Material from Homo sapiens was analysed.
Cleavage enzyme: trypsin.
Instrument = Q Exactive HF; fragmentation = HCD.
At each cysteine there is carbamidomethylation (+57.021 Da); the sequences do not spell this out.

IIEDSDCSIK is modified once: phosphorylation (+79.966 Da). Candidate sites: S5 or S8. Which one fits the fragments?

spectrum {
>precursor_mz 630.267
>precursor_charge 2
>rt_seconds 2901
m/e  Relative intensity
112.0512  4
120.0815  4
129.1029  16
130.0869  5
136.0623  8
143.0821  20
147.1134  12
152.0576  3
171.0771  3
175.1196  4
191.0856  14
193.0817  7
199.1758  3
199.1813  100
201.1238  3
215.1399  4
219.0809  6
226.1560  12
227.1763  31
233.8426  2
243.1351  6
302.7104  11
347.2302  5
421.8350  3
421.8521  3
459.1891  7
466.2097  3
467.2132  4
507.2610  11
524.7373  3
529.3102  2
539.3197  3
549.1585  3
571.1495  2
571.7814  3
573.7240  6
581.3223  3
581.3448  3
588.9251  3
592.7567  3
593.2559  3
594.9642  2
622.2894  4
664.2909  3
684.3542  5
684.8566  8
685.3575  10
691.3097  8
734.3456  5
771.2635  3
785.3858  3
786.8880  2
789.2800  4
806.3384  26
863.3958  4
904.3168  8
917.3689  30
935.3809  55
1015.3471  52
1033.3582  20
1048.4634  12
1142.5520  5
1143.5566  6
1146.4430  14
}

Looking at y3+ at 347.2302, y4+ at 507.2610 and y5+ at 622.2894, the match is with S5, not with S8. It sits on S5: IIEDS(+79.97)DCSIK.

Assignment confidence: almost certain, 99%
Interpreted peaks:
- y1-H2O+, 129.1029
- y1-NH3+, 130.0869
- y1+, 147.1134
- a2+, 199.1813
- int SI, 201.1238
- int IE-CO, 215.1399
- b2+, 227.1763
- int IE, 243.1351
- y3+, 347.2302
- y4+, 507.2610
- y9-H3PO4++, 524.7373
- y9++, 573.7240
- y5+, 622.2894
- y6-H3PO4+, 691.3097
- y7-H3PO4+, 806.3384
- y7+, 904.3168
- y8-H3PO4+, 935.3809
- y8-H2O+, 1015.3471
- y8+, 1033.3582
- y9-H3PO4+, 1048.4634
- y9+, 1146.4430